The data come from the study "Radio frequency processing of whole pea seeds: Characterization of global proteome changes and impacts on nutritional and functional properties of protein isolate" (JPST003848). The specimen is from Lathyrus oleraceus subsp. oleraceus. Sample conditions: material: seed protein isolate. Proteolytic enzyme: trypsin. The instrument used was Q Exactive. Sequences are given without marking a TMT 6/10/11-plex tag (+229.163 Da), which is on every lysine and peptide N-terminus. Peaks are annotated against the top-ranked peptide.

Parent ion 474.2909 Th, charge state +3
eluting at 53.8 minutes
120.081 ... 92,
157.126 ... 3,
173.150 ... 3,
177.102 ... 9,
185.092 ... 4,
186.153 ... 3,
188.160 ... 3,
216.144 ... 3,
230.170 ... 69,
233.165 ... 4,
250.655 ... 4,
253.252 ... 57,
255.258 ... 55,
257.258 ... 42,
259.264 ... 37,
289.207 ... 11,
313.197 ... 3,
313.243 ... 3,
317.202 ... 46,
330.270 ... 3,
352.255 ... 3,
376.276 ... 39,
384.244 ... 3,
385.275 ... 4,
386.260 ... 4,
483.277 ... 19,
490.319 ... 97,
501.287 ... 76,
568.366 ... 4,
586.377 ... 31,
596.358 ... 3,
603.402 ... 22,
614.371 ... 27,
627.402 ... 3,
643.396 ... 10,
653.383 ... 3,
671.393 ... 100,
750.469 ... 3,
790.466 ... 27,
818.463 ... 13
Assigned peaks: y1 +K at 376.276, y2 +N at 490.319, y3 +I at 603.402, y4 +F at 750.469, b1 +S at 317.202, b3 +PS at 501.287, b4 +I at 614.371, b5 +G at 671.393, b6 +F at 818.463, y3-NH3 at 586.377, y5-NH3 at 790.466, b3-H2O at 483.277, b4-H2O at 596.358, b5-H2O at 653.383, a1 at 289.207, a2 at 386.260, a5 at 643.396, int. PS at 185.092, immonium F at 120.081, cleaved tag at 230.170
Proposed sequence: SPSIGFINK
Confidence: 0.99
Modified residues: only the fixed ones
Formula: C60[13C]8H111N13[15N]2O17
Monoisotopic mass: 1419.8491 Da
Taxon: Pisum sativum
Observed mass: 1419.851 Da
Residues whose order the peaks leave open: P2-S3